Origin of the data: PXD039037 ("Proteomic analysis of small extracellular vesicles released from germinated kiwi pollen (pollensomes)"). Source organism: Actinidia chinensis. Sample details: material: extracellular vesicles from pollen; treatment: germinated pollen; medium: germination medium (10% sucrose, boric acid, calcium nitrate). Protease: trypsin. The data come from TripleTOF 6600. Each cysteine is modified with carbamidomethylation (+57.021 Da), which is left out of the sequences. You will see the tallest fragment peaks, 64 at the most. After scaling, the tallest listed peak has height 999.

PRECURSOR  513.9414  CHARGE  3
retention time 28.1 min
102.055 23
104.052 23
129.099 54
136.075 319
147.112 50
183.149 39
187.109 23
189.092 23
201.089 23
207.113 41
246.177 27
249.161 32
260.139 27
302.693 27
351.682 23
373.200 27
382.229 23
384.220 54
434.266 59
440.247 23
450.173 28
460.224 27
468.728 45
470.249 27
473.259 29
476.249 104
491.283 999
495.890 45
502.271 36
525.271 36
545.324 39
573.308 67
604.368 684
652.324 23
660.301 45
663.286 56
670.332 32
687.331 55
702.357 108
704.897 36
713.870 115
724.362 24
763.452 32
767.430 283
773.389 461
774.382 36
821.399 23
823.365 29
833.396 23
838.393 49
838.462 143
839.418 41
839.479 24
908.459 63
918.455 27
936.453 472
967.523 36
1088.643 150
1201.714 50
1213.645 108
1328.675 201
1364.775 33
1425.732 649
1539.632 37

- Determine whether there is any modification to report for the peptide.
  No, none to report.

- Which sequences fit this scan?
  #1 MKEIAEAYLGSTVK, 99%

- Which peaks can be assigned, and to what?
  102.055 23 [imm. E]
104.052 23 [imm. M]
129.099 54 [none]
136.075 319 [imm. Y]
147.112 50 [y1]
183.149 39 [none]
187.109 23 [none]
189.092 23 [none]
201.089 23 [AE internal]
207.113 41 [none]
246.177 27 [y2]
249.161 32 [none]
260.139 27 [b2]
302.693 27 [y6 2+]
351.682 23 [b6 2+]
373.200 27 [none]
382.229 23 [none]
384.220 54 [y7 2+]
434.266 59 [y4]
440.247 23 [none]
450.173 28 [none]
460.224 27 [b8-NH3 2+]
468.728 45 [b8 2+]
470.249 27 [none]
473.259 29 [none]
476.249 104 [none]
491.283 999 [y5]
495.890 45 [none]
502.271 36 [b4]
525.271 36 [b9 2+]
545.324 39 [none]
573.308 67 [b5]
604.368 684 [y6]
652.324 23 [none]
660.301 45 [none]
663.286 56 [none]
670.332 32 [none]
687.331 55 [none]
702.357 108 [b6]
704.897 36 [y13 2+]
713.870 115 [none]
724.362 24 [none]
763.452 32 [none]
767.430 283 [y7]
773.389 461 [b7]
774.382 36 [none]
821.399 23 [none]
823.365 29 [none]
833.396 23 [none]
838.393 49 [none]
838.462 143 [y8]
839.418 41 [none]
839.479 24 [none]
908.459 63 [a8]
918.455 27 [b8-H2O]
936.453 472 [b8]
967.523 36 [y9]
1088.643 150 [none]
1201.714 50 [none]
1213.645 108 [none]
1328.675 201 [none]
1364.775 33 [none]
1425.732 649 [none]
1539.632 37 [none]

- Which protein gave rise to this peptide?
  Heat shock protein 70 family protein (CEY00_Acc32322, A0A2R6P7V0), residues 131 to 144.

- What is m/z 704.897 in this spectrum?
  What appears at m/z 704.897 is y13 2+, namely the last 13 residues (KEIAEAYLGSTVK), charge 2+.

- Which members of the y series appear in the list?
  y1, y2, y4, y5, y6, y7, y8, y9 and y13.